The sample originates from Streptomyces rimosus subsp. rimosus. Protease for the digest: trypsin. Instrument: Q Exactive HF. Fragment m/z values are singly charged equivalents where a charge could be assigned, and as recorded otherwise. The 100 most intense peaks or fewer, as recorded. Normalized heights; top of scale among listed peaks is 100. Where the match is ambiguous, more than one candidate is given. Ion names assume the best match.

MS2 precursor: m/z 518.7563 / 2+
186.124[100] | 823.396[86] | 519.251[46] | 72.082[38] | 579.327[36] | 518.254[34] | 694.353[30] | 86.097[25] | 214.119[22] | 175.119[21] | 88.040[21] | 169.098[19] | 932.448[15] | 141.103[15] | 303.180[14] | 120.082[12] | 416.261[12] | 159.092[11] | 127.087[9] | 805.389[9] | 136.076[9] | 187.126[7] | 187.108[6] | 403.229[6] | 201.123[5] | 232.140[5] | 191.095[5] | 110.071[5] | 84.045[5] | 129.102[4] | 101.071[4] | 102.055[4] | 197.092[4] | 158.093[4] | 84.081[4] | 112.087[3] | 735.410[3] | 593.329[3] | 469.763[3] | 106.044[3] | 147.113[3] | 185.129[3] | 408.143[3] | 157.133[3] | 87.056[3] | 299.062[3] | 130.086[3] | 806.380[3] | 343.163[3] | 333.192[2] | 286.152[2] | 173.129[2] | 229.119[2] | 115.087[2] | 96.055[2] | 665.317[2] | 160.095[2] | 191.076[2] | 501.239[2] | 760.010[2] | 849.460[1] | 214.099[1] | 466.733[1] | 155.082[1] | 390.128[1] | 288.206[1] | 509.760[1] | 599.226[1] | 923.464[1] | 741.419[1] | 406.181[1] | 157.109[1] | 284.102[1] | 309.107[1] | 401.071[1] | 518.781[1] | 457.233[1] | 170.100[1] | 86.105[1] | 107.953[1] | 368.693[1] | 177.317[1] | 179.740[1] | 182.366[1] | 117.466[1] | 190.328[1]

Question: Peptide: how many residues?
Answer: It contains 9 residues.

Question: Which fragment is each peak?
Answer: 72.082 immonium V, 84.045 immonium E-H2O, 86.097 immonium L/I, 87.056 a1, 88.040 immonium D, 102.055 immonium E, 112.087 immonium R-NH3, 136.076 immonium Y, 157.109 y1-H2O, 157.133 int. LA-CO, 158.093 y1-NH3, 175.119 y1, 185.129 int. LA, 186.124 a2, 187.126 a2 M+1, 197.092 b2-NH3, 201.123 int. VE-CO, 214.119 b2, 229.119 int. VE, 232.140 y2, 286.152 y3-NH3, 303.180 y3, 343.163 b3, 390.128 int. EDY-H2O, 408.143 int. EDY, 416.261 y4, 509.760 prec-H2O²⁺, 579.327 y5, 694.353 y6, 806.380 y7-NH3, 823.396 y7

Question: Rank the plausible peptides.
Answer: NVEDYLAGR
Reliability: 99%

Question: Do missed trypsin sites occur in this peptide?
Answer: Zero missed sites.